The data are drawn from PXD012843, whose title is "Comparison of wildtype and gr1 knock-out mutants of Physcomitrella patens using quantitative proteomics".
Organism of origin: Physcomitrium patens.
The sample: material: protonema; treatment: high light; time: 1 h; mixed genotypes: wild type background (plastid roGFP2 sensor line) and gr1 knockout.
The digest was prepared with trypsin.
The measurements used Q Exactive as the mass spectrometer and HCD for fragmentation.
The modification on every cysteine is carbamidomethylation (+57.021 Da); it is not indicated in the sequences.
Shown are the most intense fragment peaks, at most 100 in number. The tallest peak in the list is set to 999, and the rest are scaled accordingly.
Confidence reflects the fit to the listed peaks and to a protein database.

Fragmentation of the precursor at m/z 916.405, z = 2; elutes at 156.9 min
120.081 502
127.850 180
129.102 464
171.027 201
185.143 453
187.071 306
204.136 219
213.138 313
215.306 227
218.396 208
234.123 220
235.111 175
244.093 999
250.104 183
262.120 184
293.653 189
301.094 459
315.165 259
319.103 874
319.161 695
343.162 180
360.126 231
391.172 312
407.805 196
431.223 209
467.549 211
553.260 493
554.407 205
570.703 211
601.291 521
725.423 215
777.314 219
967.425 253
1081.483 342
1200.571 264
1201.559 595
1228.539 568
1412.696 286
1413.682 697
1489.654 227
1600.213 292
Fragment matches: imm F 120.081, y1-H2O 129.102, b2 187.071, y2 204.136, b3 244.093, a4 315.165, y3 319.161, b4 343.162, y5 553.260, y10 1081.483, y11 1228.539, y13 1489.654
ID: DAGVNFFDNAEVYAN[Deamidated]GK, probability 90%
Monoisotopic mass: 1830.8061 Da
Intensity explained: 37%
Backbone bonds with an ion: 8 of 16
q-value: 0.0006
Protein's organism: Physcomitrium patens
Neutral mass: 1830.795 Da
Order not fixed by the main ion series: D1-A2, N5-F6, D8-V12, Y13-A14, G16-K17